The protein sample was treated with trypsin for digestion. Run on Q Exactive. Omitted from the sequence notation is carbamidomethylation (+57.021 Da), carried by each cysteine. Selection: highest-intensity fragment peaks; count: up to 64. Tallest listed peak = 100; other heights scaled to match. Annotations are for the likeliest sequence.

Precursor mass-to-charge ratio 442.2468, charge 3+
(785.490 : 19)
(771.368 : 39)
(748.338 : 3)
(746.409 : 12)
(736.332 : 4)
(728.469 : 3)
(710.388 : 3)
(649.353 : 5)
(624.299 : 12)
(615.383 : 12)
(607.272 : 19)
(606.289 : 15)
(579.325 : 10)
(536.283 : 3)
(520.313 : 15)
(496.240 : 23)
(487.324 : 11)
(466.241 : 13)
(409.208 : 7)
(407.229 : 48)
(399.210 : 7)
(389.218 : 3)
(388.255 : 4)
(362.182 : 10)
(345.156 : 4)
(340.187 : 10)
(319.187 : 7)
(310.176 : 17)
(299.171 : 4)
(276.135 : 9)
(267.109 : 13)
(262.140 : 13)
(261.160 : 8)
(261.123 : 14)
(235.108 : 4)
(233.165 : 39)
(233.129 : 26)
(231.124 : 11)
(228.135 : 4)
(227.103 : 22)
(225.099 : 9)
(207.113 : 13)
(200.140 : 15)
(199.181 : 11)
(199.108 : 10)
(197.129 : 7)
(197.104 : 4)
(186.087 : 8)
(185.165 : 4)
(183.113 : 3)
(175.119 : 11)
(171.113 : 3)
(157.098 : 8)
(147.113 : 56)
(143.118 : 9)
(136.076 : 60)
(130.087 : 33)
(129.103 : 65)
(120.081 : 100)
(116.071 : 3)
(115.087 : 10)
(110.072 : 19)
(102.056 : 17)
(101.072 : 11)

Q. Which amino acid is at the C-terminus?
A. K, that is, lysine.

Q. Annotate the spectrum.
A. 147.113 [y1 +K], 310.176 [y2 +Y], 407.229 [y3 +P], 520.313 [y4 +L], 649.353 [y5 +E], 746.409 [y6 +P], 200.140 [b2 +AK], 466.241 [b4 +HE], 579.325 [b5 +L], 129.103 [y1-H2O], 130.087 [y1-NH3], 389.218 [y3-H2O], 183.113 [b2-NH3], 319.187 [b3-H2O], 340.187 [ELP internal], 102.056 [Imm-E], 110.072 [Imm-H], 136.076 [Imm-Y]

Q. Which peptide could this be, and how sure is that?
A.
#1 AKHELPELPYK - 0.99